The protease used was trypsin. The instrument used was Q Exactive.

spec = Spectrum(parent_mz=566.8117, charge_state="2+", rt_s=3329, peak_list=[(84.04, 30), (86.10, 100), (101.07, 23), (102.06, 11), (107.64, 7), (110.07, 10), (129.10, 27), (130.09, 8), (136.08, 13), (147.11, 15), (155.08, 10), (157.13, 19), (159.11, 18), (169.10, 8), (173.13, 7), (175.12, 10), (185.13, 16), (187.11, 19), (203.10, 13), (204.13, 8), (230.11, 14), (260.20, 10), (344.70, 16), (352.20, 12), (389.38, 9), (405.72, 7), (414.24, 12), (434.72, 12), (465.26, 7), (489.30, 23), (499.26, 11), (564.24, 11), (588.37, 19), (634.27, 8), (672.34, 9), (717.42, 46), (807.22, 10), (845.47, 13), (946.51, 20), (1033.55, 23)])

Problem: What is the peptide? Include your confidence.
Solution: VSTQEVGTAIK
Assignment confidence: 99%

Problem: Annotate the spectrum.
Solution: 86.10 [immonium L/I]; 717.42 [y7]; 84.04 [immonium E-H2O]; 129.10 [y1-H2O]; 489.30 [y5]; 101.07 [immonium Q]; 1033.55 [y10]; 946.51 [y9]; 187.11 [b2]; 157.13 [internal-AI-CO]; 588.37 [y6]; 159.11 [a2]; 185.13 [internal-AI]; 147.11 [y1]; 230.11 [internal-TQ]; 845.47 [y8]; 414.24 [y8-H2O++]; 102.06 [immonium E]; 260.20 [y2]; 130.09 [y1-NH3]; 169.10 [b2-H2O]; 465.26 [y9-NH3++]

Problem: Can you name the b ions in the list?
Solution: b2.

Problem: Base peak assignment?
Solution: Peak at m/z 86.10, assigned immonium L/I: the immonium ion of leucine or isoleucine.